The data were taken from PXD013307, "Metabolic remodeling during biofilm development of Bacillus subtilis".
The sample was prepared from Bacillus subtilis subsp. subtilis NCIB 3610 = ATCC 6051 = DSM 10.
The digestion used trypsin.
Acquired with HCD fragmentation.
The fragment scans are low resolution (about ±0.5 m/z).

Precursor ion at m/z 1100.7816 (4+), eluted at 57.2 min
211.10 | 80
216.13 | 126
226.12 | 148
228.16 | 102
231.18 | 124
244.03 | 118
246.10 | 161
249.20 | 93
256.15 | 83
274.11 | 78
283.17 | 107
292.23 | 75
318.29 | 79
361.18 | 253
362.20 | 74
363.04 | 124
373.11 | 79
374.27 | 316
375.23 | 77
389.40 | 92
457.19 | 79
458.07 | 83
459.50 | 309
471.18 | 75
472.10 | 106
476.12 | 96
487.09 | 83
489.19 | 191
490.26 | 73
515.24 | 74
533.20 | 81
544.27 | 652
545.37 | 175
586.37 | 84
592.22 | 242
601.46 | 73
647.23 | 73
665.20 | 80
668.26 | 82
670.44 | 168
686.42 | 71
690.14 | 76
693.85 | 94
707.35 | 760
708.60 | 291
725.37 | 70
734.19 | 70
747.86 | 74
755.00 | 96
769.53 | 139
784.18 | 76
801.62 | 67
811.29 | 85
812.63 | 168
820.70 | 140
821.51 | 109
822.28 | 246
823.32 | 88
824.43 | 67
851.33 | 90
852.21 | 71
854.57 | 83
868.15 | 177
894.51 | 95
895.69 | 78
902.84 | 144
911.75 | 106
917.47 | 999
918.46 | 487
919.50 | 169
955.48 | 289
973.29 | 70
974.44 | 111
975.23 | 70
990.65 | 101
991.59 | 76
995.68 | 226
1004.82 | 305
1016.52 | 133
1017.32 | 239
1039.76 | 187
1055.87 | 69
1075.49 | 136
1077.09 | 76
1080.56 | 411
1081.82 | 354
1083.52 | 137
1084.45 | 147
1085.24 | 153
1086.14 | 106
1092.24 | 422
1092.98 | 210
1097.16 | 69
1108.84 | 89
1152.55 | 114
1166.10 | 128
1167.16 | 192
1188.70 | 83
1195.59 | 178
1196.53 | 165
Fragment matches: y(3) +QAR at 374.27, y(5) +GL at 544.27, y(6) +Y at 707.35, y(8) +PI at 917.47, y(8)^2+ at 459.50, y(9) +Y at 1080.56, y(10) +D at 1195.59, b(4) at 361.18, b(5) +K at 489.19, b(6) +P at 586.37, b(12)^2+ at 670.44, b(17)^2+ at 868.15, b(19)^2+ +SW at 1004.82, b(20)^2+ +C(cam) at 1084.45, b(21)^2+ +Y at 1166.10, b(5)-H2O at 471.18, y(2)-H2O or b(3)-H2O at 228.16, y(2) or b(3) at 246.10, a(10) or b(20)-H2O^2+ at 1075.49, b(4) isotope at 362.20, y(3) isotope at 375.23, b(5) isotope at 490.26, y(5) isotope at 545.37, y(8) isotope at 918.46, y(10) isotope at 1196.53
First choice: TSGDKPPLFC(cam)VHPAGGLSWC(cam)YAGLM(ox)TNIGTDYPIYGLQAR (0.99)
Modifications: carbamidomethylation on C10, carbamidomethylation on C20 and oxidation on M25
Molecular formula: C197H295N51O58S3
Calculated monoisotopic mass: 4399.0864 Da
Mass error: +2.5 ppm
Backbone bonds with an ion: 14 of 39
Neutral mass: 4399.097 Da
Residues whose order the peaks leave open: T1-D4, P7-H12, P13-L17, S18-W19, A22-T30, P33-I34, G36-L37, Q38-R40